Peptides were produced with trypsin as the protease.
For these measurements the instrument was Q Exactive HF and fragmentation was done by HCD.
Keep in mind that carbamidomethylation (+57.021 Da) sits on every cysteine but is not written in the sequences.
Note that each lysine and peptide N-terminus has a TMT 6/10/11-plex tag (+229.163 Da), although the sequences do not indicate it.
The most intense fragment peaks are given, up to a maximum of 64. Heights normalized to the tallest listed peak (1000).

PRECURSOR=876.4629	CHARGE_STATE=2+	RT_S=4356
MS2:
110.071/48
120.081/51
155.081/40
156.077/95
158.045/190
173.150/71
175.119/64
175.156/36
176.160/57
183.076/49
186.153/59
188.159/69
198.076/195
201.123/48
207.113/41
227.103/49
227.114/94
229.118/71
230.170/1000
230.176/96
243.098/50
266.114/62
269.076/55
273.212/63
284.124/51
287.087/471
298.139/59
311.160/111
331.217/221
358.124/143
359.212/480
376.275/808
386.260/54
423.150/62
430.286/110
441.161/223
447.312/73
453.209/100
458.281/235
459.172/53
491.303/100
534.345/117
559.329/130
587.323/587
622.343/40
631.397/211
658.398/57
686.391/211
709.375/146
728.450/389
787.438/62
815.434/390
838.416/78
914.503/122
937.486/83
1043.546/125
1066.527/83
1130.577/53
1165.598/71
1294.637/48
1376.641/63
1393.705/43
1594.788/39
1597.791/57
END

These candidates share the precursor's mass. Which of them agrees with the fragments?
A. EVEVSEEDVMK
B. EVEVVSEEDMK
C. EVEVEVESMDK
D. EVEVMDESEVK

C, that is, EVEVEVESMDK. Matched b and y ion counts: 10 for A, 12 for B, 19 for C and 10 for D.

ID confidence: 99%
Fragment ions:
376.28,y1
491.30,y2
622.34,y3
709.38,y4
838.42,y5
937.49,y6
1066.53,y7
1165.60,y8
1294.64,y9
1393.71,y10
359.21,b1
458.28,b2
587.32,b3
686.39,b4
815.43,b5
914.50,b6
1043.55,b7
1130.58,b8
1376.64,b10
331.22,a1
430.29,a2
559.33,a3
658.40,a4
787.44,a5
201.12,internal VE-CO
229.12,internal VE
230.17,cleaved tag